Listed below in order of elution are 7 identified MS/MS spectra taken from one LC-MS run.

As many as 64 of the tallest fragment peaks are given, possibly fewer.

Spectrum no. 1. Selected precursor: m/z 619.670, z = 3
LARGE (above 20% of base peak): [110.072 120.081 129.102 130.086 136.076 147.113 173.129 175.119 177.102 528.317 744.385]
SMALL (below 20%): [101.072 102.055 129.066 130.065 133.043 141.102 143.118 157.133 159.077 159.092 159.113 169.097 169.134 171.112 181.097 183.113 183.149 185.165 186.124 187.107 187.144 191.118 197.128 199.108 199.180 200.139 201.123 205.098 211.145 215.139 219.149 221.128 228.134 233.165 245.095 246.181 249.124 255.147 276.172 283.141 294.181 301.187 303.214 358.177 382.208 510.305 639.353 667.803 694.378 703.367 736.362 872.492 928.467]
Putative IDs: {"M(ox)PLIGLGTWKSEPGQVK": "90%"}
PTMs: oxidation on M1
Theoretical neutral mass: 1855.9866 Da
Cleavages seen: 7 of 16
Stretches of unproven order: M1-P2, I4-W9, S11-E12, P13-Q15
Ions assigned:
mz,ion
101.07,Q immonium
102.06,E immonium
129.10,y(1)-18
130.09,y(1)-17
147.11,y(1)
159.09,W immonium
181.10,b(2)-64
245.10,b(2)
246.18,y(2)
294.18,b(3)-64
358.18,b(3)
528.32,y(5)
639.35,y(6)-18
744.39,y(7)
872.49,y(8)

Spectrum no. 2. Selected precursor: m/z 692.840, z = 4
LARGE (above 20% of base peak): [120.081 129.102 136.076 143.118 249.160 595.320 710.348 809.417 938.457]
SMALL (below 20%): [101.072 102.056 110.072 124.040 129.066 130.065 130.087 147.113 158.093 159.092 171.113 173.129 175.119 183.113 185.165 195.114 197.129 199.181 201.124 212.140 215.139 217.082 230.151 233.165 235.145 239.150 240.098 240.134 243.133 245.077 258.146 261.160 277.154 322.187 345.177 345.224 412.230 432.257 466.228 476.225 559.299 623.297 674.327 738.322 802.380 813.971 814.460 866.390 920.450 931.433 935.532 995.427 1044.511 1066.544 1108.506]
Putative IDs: {"AVTKDEDEWKELEQKEVDYSGLR via the M+1 peak": "85%", "AVTKDEDEWKELEQ(deam)KEVDYSGLR": "5%"}
PTMs: none
Theoretical neutral mass: 2766.3348 Da
Cleavages seen: 9 of 22
Stretches of unproven order: A1-V2, T3-D5, E6-K15, G21-L22
Ions assigned (top candidate):
mz,ion
101.07,Q immonium
102.06,E immonium
136.08,Y immonium
143.12,a(2)
158.09,y(1)-17
159.09,W immonium
171.11,b(2)
175.12,y(1)
258.15,b(5)^2+
345.18,internal TKD
345.22,y(3)
432.26,y(4)
595.32,y(5)
710.35,y(6)
809.42,y(7)
920.45,y(8)-18
938.46,y(8)

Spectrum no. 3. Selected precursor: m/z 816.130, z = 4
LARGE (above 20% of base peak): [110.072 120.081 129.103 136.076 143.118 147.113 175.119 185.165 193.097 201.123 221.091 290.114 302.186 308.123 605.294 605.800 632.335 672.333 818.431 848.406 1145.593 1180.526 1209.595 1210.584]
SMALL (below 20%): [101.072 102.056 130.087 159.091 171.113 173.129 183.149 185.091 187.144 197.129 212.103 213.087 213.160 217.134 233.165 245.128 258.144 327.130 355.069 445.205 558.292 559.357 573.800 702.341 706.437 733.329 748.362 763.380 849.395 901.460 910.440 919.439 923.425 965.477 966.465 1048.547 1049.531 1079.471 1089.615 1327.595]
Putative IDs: {"(carb)-M(ox)FVDLNPDSDKIIYSHFTC(cam)ATDTENIR": "90%"}
PTMs: carbamylation on the N-terminus, oxidation on M1 and carbamidomethylation on C19
Theoretical neutral mass: 3260.4754 Da
Cleavages seen: 7 of 26
Stretches of unproven order: M1-H16, T21-D22, T23-I26
Ions assigned:
mz,ion
102.06,E immonium
110.07,H immonium
120.08,F immonium
136.08,Y immonium
175.12,y(1)
327.13,internal NPD
632.34,y(5)
848.41,y(7)
919.44,y(8)
1079.47,y(9)
1180.53,y(10)
1327.60,y(11)

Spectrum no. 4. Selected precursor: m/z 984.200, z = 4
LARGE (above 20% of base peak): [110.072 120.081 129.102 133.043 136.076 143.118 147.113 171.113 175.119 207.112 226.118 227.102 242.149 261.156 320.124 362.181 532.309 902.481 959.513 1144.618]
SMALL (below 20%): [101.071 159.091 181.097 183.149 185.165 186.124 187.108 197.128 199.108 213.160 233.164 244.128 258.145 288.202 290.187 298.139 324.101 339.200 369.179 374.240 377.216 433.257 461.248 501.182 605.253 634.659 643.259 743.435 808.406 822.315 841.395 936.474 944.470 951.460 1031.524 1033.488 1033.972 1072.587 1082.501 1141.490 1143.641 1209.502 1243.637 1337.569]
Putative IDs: {"GLAYC(cam)ETHYNQLFGDVC(cam)YNC(cam)SHVIEGDVVSALNK via the M+1 peak": "90%"}
PTMs: carbamidomethylation on C5, carbamidomethylation on C17 and carbamidomethylation on C20
Theoretical neutral mass: 3931.7604 Da
Cleavages seen: 10 of 33
Stretches of unproven order: G1-L2, Y4-N10, L12-D15, V16-V23, I24-V29, S30-A31
Ions assigned:
mz,ion
101.07,Q immonium
110.07,H immonium
120.08,F immonium
129.10,y(1)-18
133.04,C(cam) immonium
136.08,Y immonium
143.12,a(2)
147.11,y(1)
171.11,b(2)
185.17,internal VI-28
187.11,internal VS
213.16,internal VI
242.15,b(3)
244.13,y(2)-17
258.15,y(5)-17^2+
261.16,y(2)
320.12,internal FGD
324.10,internal YC(cam)
374.24,y(3)
532.31,y(5)
605.25,b(10)^2+
1082.50,y(19)^2+
1144.62,y(11)
1209.50,b(10)
1337.57,b(11)

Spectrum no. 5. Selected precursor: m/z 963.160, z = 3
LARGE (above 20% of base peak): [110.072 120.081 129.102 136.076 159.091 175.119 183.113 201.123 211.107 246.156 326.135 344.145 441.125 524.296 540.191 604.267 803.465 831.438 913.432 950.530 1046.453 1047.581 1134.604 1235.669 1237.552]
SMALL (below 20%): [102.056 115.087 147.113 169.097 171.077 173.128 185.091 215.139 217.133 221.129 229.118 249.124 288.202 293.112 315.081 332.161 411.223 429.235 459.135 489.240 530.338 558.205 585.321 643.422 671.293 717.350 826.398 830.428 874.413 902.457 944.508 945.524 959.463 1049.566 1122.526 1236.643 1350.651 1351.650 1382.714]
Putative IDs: {"EVDIYTVKVEDLTFTSPFC(cam)LQVKR": "90%"}
PTMs: carbamidomethylation on C19
Theoretical neutral mass: 2886.4837 Da
Cleavages seen: 11 of 23
Stretches of unproven order: E1-V2, I4-V9, E10-T13, S16-P17, Q21-K23
Ions assigned:
mz,ion
102.06,a(1)
120.08,F immonium
136.08,Y immonium
175.12,y(1)
185.09,internal SP
201.12,a(2)
211.11,b(2)-18
215.14,internal LT
221.13,internal TF-28
229.12,b(2)
249.12,internal TF
326.14,b(3)-18
332.16,internal SPF
344.15,b(3)
524.30,b(9)^2+
530.34,y(4)
643.42,y(5)
803.47,y(6)
950.53,y(7)
1047.58,b(9)
1134.60,y(9)
1235.67,y(10)
1382.71,y(11)

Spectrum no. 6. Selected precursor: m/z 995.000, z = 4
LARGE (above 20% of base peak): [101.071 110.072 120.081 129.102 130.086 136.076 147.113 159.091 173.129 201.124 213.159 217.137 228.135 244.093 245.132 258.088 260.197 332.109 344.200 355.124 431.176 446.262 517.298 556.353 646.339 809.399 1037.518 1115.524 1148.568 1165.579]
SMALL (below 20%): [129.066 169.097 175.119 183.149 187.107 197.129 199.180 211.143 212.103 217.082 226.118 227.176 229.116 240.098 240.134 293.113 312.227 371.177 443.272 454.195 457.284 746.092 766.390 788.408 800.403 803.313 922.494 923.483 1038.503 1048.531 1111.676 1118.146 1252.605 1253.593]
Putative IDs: {"MLVVLLQGTREEDDVVSEDLVQQDVQDLYEAGELK via the M+1 peak": "85%", "anything else": "15%"}
PTMs: none
Theoretical neutral mass: 3974.9671 Da
Cleavages seen: 15 of 34
Stretches of unproven order: M1-L2, L6-R10, E11-D14, V15-V25, G32-E33
Ions assigned:
mz,ion
101.07,Q immonium
129.10,y(1)-18
130.09,y(1)-17
136.08,Y immonium
147.11,y(1)
217.14,a(2)
245.13,b(2)
260.20,y(2)
312.23,internal LVV
332.11,internal SED
344.20,b(3)
431.18,internal VSED
443.27,b(4)
446.26,y(4)
517.30,y(5)
556.35,b(5)
646.34,y(6)
800.40,b(14)^2+
809.40,y(7)
922.49,y(8)
1037.52,y(9)
1111.68,b(10)
1148.57,y(10)-17
1165.58,y(10)

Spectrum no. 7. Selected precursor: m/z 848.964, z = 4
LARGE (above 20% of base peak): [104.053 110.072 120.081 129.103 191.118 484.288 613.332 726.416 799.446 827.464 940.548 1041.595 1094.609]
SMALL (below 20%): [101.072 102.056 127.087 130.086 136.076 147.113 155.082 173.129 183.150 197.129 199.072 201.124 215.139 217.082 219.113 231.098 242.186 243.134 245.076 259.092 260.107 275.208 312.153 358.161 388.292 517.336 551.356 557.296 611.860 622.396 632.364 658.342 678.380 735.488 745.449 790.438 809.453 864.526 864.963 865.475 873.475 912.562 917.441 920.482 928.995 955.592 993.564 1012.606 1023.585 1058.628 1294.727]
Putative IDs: {"RVLDELTLTKADLEMQIESLTEELAYLKK": "99%"}
PTMs: none
Theoretical neutral mass: 3391.8160 Da
Cleavages seen: 19 of 28
Stretches of unproven order: R1-D4, K10-D12, L13-E14, I17-E18, S19-L20, E23-L24
Ions assigned:
mz,ion
101.07,Q immonium
102.06,E immonium
104.05,M immonium
120.08,b(2)-17^2+
129.10,y(1)-18
130.09,y(1)-17
136.08,Y immonium
147.11,y(1)
173.13,internal SL-28
197.13,internal LT-18
199.07,internal ES-18
201.12,internal SL
215.14,internal LT
217.08,internal ES
231.10,internal TE
242.19,internal LK
243.13,internal EL
245.08,internal DE
259.09,internal EE
260.11,internal MQ
275.21,y(2)
358.16,internal LDE
388.29,y(3)
484.29,b(4)
551.36,y(4)
611.86,b(11)-18^2+
613.33,b(5)
622.40,y(5)
678.38,b(12)^2+
726.42,b(6)
790.44,b(14)-18^2+
799.45,b(14)^2+
809.45,b(7)-18
827.46,b(7)
864.53,y(7)
864.96,b(15)^2+
920.48,b(16)-17^2+
929.00,b(16)^2+
940.55,b(8)
993.56,y(8)
1023.59,b(9)-18
1041.60,b(9)
1094.61,y(9)
1294.73,y(11)

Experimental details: Sample source (organism): Homo sapiens. The sample: material: primary fibroblasts; treatment: interleukin 1-beta; extract: cytoplasmic fraction; method: Q Exactive, data-dependent, label-free. The digesting enzyme was trypsin. The data were collected using HCD fragmentation.